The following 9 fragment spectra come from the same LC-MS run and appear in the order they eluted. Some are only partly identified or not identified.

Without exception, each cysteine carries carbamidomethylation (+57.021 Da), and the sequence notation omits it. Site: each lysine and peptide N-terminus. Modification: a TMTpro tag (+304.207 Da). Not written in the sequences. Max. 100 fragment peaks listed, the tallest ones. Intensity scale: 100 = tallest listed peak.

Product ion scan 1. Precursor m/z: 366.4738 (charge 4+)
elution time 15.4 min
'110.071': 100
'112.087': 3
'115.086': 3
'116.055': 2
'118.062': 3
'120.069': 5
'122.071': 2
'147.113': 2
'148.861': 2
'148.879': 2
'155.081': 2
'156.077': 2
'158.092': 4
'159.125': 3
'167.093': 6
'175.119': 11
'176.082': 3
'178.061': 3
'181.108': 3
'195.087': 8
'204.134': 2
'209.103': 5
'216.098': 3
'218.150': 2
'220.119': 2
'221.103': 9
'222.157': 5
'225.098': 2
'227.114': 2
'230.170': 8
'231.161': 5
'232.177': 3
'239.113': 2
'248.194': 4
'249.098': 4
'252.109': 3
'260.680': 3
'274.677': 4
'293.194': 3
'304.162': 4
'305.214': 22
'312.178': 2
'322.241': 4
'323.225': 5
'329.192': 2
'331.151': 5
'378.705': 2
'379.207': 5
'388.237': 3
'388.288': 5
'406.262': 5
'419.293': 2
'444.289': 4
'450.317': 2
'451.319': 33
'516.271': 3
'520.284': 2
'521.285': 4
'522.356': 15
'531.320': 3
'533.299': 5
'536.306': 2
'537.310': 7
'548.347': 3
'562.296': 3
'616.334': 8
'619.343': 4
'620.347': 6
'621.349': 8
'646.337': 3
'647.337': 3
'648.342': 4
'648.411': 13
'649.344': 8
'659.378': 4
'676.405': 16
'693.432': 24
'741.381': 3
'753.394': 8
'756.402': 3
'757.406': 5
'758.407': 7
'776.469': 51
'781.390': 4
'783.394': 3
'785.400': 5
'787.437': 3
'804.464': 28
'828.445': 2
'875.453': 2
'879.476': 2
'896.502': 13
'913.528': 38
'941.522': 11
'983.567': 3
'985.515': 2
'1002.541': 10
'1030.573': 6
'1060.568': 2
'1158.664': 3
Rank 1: RSQQHAK
Probability correct: 95%
Other possibilities: -
PTMs: only the fixed ones
Chemical formula: C50[13C]14H109N17[15N]4O17
Protein: RNA polymerase II-associated factor 1 homolog (Paf1, Q8K2T8)
Fragment annotation: 451.32: y1 +K, 522.36: y2 +A, 231.16: b1^2 +R, 548.35: b2 +S, 274.68: b2^2, 676.41: b3 +Q, 804.46: b4 +Q, 941.52: b5 +H, 531.32: b2-NH3, 659.38: b3-NH3, 787.44: b4-NH3, 648.41: a3, 776.47: a4, 913.53: a5, 110.07: Imm-H, 112.09: Imm-R-NH3, 305.21: tag ion

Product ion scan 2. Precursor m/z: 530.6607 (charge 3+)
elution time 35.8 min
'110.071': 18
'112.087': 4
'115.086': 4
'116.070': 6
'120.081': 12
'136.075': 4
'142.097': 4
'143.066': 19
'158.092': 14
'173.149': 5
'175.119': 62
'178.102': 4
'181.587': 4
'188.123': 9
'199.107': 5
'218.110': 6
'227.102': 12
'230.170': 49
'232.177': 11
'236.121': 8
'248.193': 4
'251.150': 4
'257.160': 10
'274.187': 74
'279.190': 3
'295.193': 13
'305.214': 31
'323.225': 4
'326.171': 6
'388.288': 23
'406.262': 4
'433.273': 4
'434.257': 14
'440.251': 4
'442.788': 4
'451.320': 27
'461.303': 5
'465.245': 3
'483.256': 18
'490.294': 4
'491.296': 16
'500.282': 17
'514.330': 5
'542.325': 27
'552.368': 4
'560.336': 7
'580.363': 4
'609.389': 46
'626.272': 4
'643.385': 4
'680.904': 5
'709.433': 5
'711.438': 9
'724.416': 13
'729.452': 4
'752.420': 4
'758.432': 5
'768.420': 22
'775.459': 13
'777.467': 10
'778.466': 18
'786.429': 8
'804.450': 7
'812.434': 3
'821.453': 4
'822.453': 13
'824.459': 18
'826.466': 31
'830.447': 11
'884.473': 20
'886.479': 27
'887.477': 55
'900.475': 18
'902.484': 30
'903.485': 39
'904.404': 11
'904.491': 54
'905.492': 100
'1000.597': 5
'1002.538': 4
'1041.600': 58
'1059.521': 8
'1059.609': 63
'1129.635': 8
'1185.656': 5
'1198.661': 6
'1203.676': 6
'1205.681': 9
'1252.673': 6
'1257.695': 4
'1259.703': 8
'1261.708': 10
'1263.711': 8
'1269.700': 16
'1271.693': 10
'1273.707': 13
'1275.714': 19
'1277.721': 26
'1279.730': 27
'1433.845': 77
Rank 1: no peptide assigned

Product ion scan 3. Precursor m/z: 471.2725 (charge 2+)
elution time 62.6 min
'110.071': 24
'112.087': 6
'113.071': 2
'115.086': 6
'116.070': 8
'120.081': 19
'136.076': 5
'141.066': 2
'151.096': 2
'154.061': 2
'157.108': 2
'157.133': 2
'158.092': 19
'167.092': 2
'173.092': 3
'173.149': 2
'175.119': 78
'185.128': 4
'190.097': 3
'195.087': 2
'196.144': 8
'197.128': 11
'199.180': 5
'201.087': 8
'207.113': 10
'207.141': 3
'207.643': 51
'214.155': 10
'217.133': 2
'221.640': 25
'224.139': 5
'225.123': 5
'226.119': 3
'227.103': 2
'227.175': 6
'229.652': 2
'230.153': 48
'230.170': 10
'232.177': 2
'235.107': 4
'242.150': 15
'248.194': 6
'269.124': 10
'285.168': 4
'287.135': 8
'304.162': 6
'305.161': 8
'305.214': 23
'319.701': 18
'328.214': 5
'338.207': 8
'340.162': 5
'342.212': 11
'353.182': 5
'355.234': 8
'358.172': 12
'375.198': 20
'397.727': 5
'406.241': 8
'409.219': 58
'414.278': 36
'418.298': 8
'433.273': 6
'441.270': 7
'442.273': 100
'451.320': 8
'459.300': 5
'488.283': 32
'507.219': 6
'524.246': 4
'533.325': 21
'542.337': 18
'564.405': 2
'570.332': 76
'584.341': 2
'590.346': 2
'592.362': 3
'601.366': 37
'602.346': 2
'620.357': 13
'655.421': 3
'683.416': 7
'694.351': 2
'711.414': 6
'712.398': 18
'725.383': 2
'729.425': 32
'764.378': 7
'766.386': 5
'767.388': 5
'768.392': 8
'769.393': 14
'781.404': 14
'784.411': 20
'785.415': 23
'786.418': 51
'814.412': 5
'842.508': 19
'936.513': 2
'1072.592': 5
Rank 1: unknown
Some peaks fit a peptide that may have been co-isolated: HQLQLLAER/3 at m/z 471.28, with 175.12: y1, 304.16: y2, 375.20: y3, 488.28: y4, 570.33: b2, 601.37: y5, 683.42: b3, 729.43: y6, 842.51: y7

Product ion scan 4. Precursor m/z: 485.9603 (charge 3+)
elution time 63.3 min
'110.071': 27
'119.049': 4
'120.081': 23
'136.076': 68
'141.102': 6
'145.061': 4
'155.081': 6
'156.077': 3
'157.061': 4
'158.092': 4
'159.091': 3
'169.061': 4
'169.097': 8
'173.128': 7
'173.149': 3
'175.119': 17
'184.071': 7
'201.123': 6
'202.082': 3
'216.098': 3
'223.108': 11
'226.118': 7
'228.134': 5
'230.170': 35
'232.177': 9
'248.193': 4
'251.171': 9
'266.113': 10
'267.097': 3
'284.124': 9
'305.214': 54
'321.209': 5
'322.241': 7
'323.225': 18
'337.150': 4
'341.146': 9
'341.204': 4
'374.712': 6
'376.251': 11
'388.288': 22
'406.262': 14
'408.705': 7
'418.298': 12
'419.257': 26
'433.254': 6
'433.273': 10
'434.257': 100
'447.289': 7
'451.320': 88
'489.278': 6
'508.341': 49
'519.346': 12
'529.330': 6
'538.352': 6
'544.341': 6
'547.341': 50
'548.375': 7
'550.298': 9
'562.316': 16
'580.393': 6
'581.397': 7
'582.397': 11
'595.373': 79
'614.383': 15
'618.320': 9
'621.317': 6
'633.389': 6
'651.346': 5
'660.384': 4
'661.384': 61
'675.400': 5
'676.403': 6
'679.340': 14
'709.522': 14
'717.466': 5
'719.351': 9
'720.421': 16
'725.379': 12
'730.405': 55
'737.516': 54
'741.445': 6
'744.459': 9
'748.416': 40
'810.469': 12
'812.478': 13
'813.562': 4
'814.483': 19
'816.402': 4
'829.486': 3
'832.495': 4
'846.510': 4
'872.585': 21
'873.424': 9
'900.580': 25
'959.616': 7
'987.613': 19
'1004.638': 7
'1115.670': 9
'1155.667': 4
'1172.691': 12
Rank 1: EINSLSGK
Probability correct: 95%
Other possibilities: -
PTMs: only the fixed ones
Chemical formula: C51[13C]14H112N12[15N]4O20
Protein: Coiled-coil domain-containing protein 22 (Ccdc22, Q9JIG7)
Fragment annotation: 451.32: y1 +K, 508.34: y2 +G, 595.37: y3 +S, 434.26: b1 +E, 547.34: b2 +I, 661.38: b3 +N, 748.42: b4 +S, 529.33: b2-H2O, 730.41: b4-H2O, 406.26: a1, 519.35: a2, 633.39: a3, 720.42: a4, 305.21: tag ion

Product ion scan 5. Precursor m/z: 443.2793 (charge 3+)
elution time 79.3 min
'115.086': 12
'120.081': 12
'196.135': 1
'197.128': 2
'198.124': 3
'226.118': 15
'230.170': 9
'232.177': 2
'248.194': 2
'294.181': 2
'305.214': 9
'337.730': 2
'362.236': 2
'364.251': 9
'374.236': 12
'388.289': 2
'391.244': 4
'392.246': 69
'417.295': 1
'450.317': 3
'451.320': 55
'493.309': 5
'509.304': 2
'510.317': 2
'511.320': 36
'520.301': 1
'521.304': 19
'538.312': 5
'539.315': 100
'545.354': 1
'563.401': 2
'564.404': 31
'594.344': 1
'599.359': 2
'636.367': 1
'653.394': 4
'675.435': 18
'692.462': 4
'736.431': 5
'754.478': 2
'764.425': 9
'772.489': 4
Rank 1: none found

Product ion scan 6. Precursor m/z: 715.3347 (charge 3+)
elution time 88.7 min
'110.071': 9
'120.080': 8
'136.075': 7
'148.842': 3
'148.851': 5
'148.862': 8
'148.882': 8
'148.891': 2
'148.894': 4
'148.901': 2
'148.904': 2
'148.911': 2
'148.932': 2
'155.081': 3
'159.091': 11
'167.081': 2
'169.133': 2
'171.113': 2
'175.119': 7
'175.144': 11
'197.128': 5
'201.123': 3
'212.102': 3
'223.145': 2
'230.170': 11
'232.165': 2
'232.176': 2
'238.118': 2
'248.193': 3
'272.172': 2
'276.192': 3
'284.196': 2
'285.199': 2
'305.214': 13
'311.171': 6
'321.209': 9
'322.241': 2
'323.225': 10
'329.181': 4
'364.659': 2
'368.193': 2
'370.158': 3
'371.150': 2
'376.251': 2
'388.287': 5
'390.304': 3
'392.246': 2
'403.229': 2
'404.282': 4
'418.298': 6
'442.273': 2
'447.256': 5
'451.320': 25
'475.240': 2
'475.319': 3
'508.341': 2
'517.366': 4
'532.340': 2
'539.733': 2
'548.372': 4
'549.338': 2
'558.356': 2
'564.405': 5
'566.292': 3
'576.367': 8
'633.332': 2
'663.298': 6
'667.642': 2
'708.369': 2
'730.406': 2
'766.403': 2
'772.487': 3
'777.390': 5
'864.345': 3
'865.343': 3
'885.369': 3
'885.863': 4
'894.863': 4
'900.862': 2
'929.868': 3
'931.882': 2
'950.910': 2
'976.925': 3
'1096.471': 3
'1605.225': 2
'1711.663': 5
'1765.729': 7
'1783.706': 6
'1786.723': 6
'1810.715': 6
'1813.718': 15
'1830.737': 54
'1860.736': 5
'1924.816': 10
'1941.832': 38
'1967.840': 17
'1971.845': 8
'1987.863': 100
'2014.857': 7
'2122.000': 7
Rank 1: no peptide assigned

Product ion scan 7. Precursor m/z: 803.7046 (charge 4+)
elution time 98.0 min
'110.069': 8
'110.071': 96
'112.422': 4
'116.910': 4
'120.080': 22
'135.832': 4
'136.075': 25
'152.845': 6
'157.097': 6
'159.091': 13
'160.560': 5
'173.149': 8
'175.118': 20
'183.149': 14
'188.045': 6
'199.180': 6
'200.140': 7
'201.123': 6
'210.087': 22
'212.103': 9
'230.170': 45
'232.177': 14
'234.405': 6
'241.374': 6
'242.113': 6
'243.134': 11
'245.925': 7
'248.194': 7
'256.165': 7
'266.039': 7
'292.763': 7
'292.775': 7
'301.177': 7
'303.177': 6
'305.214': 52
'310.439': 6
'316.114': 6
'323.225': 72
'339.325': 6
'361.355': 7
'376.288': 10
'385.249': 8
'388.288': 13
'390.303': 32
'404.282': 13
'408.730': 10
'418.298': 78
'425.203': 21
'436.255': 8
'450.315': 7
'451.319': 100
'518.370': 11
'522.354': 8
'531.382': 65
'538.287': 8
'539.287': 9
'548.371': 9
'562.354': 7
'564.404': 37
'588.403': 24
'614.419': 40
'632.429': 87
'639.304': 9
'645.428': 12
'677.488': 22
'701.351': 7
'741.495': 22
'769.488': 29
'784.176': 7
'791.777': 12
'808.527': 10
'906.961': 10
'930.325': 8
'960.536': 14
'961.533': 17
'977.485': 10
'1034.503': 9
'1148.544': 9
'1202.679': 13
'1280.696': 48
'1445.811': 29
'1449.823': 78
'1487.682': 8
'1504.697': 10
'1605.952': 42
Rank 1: no reliable match

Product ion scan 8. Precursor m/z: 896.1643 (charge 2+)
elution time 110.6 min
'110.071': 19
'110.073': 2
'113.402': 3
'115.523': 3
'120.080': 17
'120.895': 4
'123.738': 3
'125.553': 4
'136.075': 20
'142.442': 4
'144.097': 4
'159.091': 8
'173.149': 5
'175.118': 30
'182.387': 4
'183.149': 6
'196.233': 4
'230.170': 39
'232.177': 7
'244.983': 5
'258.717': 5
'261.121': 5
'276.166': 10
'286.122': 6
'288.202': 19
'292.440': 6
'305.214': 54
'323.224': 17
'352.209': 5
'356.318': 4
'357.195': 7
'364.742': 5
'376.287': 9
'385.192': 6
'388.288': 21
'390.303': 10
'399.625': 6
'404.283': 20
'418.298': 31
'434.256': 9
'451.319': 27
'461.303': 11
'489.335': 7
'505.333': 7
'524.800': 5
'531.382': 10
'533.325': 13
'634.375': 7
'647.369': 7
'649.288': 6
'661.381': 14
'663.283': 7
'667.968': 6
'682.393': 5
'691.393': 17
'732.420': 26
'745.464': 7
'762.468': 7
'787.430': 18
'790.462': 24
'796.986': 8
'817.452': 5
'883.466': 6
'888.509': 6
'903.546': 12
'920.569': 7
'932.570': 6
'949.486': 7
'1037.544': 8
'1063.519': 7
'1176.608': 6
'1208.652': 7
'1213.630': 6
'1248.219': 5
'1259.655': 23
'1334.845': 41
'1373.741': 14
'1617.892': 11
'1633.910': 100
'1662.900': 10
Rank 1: no confident match

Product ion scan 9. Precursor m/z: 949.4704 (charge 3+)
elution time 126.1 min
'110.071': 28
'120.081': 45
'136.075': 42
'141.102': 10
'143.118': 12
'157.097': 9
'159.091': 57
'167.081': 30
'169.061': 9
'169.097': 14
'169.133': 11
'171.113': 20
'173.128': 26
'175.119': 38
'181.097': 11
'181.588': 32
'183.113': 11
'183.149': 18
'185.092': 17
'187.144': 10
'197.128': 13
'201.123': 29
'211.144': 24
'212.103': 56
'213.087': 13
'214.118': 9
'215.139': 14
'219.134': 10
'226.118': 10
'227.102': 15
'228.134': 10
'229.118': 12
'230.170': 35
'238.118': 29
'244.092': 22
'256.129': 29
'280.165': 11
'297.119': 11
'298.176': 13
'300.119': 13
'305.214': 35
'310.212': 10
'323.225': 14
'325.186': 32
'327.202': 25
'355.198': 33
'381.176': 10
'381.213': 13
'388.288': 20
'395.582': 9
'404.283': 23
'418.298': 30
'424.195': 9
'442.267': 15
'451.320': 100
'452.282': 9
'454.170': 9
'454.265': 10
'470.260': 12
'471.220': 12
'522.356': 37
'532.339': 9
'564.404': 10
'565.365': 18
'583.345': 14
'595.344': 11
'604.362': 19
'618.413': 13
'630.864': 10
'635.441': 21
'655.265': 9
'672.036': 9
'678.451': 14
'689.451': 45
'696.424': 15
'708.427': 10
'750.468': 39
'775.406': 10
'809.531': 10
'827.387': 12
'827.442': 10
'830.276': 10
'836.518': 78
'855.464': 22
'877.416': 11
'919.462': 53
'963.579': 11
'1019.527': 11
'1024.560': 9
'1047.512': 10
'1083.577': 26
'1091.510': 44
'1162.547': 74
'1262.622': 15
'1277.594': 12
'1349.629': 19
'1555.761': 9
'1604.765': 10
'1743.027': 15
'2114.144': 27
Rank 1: not identified

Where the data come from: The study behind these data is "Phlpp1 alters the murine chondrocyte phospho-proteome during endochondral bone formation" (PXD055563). This sample is of Mus musculus origin. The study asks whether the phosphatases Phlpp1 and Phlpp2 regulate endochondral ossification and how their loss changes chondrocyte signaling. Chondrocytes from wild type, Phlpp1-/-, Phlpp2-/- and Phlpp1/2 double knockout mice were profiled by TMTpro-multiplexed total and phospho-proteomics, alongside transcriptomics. Sample details: material: chondrocytes; extract: total protein (unenriched); fraction: 06. The proteins were cleaved with trypsin. The data come from Orbitrap Fusion Lumos.